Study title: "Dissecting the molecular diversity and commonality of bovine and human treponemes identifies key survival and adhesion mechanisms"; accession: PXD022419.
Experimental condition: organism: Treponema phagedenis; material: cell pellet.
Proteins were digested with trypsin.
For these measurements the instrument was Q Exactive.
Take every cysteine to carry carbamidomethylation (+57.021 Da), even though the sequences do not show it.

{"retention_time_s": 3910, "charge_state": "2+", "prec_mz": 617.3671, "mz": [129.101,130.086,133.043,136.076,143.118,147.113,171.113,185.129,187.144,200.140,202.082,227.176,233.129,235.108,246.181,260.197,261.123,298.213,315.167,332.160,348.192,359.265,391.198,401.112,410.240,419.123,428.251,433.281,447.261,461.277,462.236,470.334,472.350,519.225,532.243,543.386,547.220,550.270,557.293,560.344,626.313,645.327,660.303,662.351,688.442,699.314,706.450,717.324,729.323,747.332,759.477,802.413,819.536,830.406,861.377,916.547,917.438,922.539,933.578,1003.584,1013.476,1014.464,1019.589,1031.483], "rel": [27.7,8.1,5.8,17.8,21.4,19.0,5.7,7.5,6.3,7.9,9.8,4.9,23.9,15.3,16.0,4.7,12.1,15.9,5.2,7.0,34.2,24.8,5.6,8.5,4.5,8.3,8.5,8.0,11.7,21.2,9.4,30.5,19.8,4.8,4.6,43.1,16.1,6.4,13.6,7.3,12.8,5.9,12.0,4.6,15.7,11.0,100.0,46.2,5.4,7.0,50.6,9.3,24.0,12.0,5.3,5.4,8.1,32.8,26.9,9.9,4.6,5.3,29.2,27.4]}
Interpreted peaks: 759.477 y7+, 922.539 y8+, 470.334 y4+, 1019.589 y9+, 129.101 y1-H2O+, 147.113 y1+, 136.076 Imm-Y, 688.442 y6+, 130.086 y1-NH3+, 332.160 PYA internal, 550.270 PYAAF internal, 187.144 a2+, 260.197 y2+
Interpretation: LTPYAAFPLLK, probability 99%
Modified residues: none
Chemical formula: C62H96N12O14
Theoretical neutral mass: 1232.7169 Da
Error: +2.2 ppm
Intensity explained: 25%
Cleavages seen: 7 of 10
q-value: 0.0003
Precursor neutral mass: 1232.720 Da
Further peaks fit a co-eluting peptide: GIKEECLSNIYAILVK (3+, m/z 617.34): 171.113 b2+, 246.181 y2+, 359.265 y3+, 428.251 b4+, 472.350 y4+, 543.386 y5+, 557.293 b5+, 706.450 y6+, 717.324 b6+, 819.536 y7+, 830.406 b7+, 917.438 b8+, 933.578 y8+, 1031.483 b9+